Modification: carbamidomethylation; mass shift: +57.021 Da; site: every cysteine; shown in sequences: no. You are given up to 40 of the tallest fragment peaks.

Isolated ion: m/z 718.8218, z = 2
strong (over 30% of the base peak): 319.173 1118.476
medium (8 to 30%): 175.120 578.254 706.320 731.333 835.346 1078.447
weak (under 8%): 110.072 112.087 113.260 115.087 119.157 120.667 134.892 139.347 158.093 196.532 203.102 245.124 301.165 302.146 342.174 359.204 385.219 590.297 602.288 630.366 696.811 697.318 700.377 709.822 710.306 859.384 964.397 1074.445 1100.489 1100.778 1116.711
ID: TTRNEEQSGDGSR
Confidence in the match: 99%
Modifications: none
Chemical formula: C53H89N21O26
Monoisotopic mass: 1435.6288 Da
Precursor mass error: +0.2 ppm
Protein match: Filaggrin (FLG, P20930)
Residues: 2840-2852
Observed mass: 1435.629 Da
Labelled peaks:
mz,ion
319.173,y3
1118.476,b10
175.120,y1
706.320,y7
835.346,y8
1078.447,y10
731.333,b6
578.254,y6
602.288,b5
158.093,y1-NH3
112.087,imm R-NH3
359.204,b3
859.384,b7
203.102,b2
709.822,precursor-H2O^2
302.146,y3-NH3
964.397,y9
710.306,precursor-NH3^2
245.124,y2-NH3
301.165,y3-H2O
342.174,b3-NH3

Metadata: The sample was obtained from Homo sapiens. Recorded for this sample: material: cell line; strain: OVCAR3. Proteolytic enzyme: trypsin. Acquired with HCD fragmentation.